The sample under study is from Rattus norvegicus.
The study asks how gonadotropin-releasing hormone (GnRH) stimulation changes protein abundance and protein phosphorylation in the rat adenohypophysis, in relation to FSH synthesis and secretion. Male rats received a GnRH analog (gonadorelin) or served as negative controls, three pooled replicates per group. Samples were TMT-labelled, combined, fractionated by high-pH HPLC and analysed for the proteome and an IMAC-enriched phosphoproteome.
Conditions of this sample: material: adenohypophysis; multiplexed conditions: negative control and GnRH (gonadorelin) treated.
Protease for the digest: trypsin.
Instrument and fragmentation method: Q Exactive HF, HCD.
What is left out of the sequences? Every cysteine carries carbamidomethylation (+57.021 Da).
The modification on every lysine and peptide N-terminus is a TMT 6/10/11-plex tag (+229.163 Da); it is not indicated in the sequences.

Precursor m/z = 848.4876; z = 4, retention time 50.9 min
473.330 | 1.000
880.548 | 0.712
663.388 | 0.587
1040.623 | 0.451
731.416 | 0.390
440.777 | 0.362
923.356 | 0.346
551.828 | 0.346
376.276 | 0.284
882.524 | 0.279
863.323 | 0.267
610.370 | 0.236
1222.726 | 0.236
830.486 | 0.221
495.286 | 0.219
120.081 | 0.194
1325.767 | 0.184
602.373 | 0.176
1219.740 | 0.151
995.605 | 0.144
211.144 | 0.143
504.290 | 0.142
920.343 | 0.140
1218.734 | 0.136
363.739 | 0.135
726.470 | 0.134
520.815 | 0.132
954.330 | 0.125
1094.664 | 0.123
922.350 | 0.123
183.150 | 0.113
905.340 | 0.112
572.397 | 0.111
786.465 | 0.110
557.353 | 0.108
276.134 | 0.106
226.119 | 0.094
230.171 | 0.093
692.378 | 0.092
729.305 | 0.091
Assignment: GPPPSGIATLVSGIAGGGTPGQAPGALPGPGPVK 55%
Explained peaks: int. APG (226.119), whole tag (230.171), y5(2+) (363.739), y1 (376.276), y7(2+) (440.777), y3 (572.397), y5 (726.470), y15(2+) (786.465), y7 (880.548), y11 (1218.734), y11 iso1 (1219.740)